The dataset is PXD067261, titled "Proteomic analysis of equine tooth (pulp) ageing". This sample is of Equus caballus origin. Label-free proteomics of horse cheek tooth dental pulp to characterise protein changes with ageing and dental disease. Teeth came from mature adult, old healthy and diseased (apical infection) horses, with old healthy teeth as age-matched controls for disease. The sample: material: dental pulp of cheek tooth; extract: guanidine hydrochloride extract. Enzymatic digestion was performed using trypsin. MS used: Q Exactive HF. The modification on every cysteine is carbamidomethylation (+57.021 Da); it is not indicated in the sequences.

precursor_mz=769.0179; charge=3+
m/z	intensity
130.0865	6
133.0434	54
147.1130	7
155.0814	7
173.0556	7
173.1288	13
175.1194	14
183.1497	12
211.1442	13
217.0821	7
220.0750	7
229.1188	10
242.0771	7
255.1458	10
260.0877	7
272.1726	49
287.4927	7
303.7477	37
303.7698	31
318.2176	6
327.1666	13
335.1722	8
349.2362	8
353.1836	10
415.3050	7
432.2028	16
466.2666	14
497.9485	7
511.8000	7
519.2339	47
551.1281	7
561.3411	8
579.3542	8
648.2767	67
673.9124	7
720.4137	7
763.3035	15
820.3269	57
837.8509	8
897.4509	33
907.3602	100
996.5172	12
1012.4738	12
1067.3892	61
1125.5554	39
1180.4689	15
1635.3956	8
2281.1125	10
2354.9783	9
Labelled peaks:
  907.3602 y8
  648.2767 y5
  1067.3892 y9
  820.3269 y7
  133.0434 immonium C(cam)
  272.1726 y2
  519.2339 y4
  1125.5554 b11
  897.4509 b9
  432.2028 y3
  1180.4689 y10
  763.3035 y6
  466.2666 b5
  175.1194 y1
  211.1442 b2
  996.5172 b10
  183.1497 a2
  229.1188 internal-VE
  255.1458 y2-NH3
  353.1836 internal-PPGT
  561.3411 b6-H2O
  579.3542 b6
  242.0771 internal-SGD-H2O
  173.0556 internal-GD
  155.0814 internal-PG
  217.0821 internal-ES
  260.0877 internal-SGD
Call: LPPGTIGTCVELCSGDESCPR
Estimated confidence: 0.99
Modified residues: only the fixed ones
Molecular formula: C93H153N27O35S3
Theoretical neutral mass: 2304.0185 Da
Precursor mass error: +5.8 ppm
From protein: WAP domain-containing protein (LOC102148710, A0A3Q2KWM2)
Neutral mass: 2304.032 Da
Stretches of unproven order: L1-P2, P3-T5, G7-C9